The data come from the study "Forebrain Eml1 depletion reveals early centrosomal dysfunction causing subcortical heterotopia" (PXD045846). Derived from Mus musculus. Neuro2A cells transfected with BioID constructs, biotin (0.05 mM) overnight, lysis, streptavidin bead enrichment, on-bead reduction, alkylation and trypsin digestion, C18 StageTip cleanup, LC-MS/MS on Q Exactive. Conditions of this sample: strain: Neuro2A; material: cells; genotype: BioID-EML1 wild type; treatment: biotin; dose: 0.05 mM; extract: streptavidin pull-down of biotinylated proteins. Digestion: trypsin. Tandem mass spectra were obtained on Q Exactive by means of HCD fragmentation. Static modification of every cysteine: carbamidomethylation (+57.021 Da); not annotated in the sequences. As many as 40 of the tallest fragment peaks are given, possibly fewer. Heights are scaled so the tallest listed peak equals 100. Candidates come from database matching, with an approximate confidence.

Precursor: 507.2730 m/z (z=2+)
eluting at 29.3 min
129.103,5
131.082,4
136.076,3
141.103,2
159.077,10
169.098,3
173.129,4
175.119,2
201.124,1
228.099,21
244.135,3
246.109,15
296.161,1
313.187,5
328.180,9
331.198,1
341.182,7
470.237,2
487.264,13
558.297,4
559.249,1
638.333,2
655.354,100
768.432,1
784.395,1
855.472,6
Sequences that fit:
- SASLPAPSGAR (0.99)
PTMs: none
Molecular formula: C42H72N14O15
Monoisotopic mass: 1012.5302 Da
Matched intensity: 92%
Backbone bonds with an ion: 6 of 10
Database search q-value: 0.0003
Observed mass: 1012.531 Da
Annotated peaks: 131.082: a2 | 141.103: int(PA-CO) | 159.077: b2 | 169.098: int(PA) | 173.129: int(SL-CO) | 175.119: y1 | 201.124: int(SL) | 228.099: b3-H2O | 244.135: y5++ | 246.109: b3 | 328.180: y7++ | 341.182: b4-H2O | 470.237: y5-NH3 | 487.264: y5 | 558.297: y6 | 638.333: y7-NH3 | 655.354: y7 | 768.432: y8 | 855.472: y9